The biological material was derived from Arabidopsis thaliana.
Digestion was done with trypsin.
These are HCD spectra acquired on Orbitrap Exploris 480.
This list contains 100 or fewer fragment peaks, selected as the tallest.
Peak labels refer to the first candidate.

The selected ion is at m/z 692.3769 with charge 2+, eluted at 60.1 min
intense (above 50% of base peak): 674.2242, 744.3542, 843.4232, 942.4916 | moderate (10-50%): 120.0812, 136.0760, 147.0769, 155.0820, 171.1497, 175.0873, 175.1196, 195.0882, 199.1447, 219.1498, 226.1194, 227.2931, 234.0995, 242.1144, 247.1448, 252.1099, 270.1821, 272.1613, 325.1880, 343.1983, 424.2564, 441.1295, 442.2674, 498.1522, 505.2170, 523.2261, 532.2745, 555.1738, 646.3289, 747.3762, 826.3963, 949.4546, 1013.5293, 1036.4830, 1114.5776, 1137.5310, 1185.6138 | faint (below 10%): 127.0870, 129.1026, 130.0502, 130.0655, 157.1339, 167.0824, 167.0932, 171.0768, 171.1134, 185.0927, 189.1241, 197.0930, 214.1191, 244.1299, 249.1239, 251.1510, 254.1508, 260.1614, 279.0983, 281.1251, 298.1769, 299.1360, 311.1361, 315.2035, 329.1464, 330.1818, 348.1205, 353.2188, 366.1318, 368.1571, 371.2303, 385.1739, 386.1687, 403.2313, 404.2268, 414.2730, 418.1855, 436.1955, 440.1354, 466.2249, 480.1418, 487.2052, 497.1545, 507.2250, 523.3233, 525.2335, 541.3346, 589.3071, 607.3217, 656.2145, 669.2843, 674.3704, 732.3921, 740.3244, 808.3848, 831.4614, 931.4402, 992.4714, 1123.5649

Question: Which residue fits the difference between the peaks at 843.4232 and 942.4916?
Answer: The spacing comes out at 99.0684. That corresponds to valine (V), residue mass 99.0684.

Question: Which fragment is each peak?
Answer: {"171.1497": "a2", "175.1196": "y1", "199.1447": "b2", "226.1194": "int ATA-H2O", "244.1299": "int ATA", "254.1508": "int VAT-H2O", "270.1821": "b3", "272.1613": "int VAT", "343.1983": "int VATA", "353.2188": "b4-H2O", "371.2303": "b4", "403.2313": "y3", "414.2730": "a5", "424.2564": "b5-H2O", "442.2674": "b5", "523.3233": "b6-H2O", "532.2745": "y4", "541.3346": "b6", "744.3542": "y6", "826.3963": "y7-NH3", "843.4232": "y7", "942.4916": "y8", "1013.5293": "y9", "1114.5776": "y10", "1185.6138": "y11"}

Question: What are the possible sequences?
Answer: VVATAVVPDEVER 99%